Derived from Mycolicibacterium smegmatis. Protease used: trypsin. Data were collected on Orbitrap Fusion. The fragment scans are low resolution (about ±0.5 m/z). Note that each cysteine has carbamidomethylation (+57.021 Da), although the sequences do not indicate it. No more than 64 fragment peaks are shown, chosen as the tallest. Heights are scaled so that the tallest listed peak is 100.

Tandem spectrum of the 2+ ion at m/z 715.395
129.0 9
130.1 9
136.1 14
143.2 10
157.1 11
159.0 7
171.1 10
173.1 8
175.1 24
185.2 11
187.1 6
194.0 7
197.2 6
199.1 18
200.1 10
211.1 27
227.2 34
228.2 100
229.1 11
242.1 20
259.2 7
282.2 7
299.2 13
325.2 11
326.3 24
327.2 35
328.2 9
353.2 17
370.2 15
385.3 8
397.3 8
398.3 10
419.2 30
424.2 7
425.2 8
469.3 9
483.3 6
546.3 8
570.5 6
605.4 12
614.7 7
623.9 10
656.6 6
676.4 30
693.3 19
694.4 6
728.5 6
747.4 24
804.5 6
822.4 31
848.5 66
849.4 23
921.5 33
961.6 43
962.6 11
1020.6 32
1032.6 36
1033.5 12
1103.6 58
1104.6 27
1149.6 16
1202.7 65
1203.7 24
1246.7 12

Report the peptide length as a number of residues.
Number of residues: 14.

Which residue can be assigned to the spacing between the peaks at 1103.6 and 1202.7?
Measured gap 99.1 versus residue mass 99.1: a match to valine (V).

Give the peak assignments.
175.1 y1
419.2 y3
605.4 y5
676.4 y6
747.4 y7
848.5 y8
961.6 y9
1032.6 y10
1103.6 y11
1202.7 y12
228.2 b2
327.2 b3
398.3 b4
469.3 b5
157.1 y1-H2O
211.1 b2-NH3
299.2 a3
370.2 a4
849.4 y8 13C
962.6 y9 13C
1033.5 y10 13C
1104.6 y11 13C
1203.7 y12 13C

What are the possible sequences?
VQVAAITAAADMLR
Estimated probability: 99%

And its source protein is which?
Succinyl-diaminopimelate desuccinylase (dapE, A0R2G4), residues 337 to 350.

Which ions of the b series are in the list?
b2, b3, b4 and b5.

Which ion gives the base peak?
m/z: 228.2 | Ion: b2 | Description: the first 2 residues (VQ), charge 1+

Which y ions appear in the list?
y1, y3, y5, y6, y7, y8, y9, y10, y11 and y12.